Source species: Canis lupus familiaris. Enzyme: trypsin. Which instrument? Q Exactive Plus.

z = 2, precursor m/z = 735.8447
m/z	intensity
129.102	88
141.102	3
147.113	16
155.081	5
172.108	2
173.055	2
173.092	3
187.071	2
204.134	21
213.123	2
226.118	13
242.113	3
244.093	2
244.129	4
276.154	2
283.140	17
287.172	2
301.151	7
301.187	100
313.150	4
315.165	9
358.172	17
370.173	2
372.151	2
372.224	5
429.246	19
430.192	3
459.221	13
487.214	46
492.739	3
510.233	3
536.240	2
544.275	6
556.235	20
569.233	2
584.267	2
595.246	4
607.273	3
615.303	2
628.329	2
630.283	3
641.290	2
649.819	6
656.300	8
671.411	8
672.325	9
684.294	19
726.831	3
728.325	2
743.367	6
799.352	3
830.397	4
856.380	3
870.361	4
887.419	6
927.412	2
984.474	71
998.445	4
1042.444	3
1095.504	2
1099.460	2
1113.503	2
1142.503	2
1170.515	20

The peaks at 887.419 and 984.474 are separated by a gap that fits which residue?
Spacing 97.055 -> proline (P), residue mass 97.053.

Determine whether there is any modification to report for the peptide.
None to report.

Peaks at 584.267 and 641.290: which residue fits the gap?
Observed difference: 57.023. Matching residue: glycine (G). Residue mass: 57.021.

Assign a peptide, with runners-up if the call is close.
{"GDKGEPGSAGADGAPGK": "very strong"}

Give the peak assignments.
129.102: y1-H2O, 147.113: y1, 155.081: internal PG, 173.055: b2, 187.071: internal GE, 204.134: y2, 226.118: internal GAP, 242.113: internal PGS, 244.093: internal GAD, 244.129: internal DK, 283.140: b3-H2O, 301.151: b3, 301.187: y3, 313.150: internal PGSA, 315.165: internal KGE, 358.172: b4, 370.173: internal PGSAG, 372.224: y4, 429.246: y5, 430.192: internal DKGE, 459.221: a5, 487.214: b5, 492.739: y12(2+), 544.275: y6, 584.267: b6, 615.303: y7, 641.290: b7, 649.819: y15(2+), 672.325: y8, 726.831: p-H2O(2+), 728.325: b8, 743.367: y9, 799.352: b9, 830.397: y10, 856.380: b10, 887.419: y11, 927.412: b11, 984.474: y12, 1042.444: b12, 1095.504: y13-H2O, 1099.460: b13, 1113.503: y13, 1142.503: a14, 1170.515: b14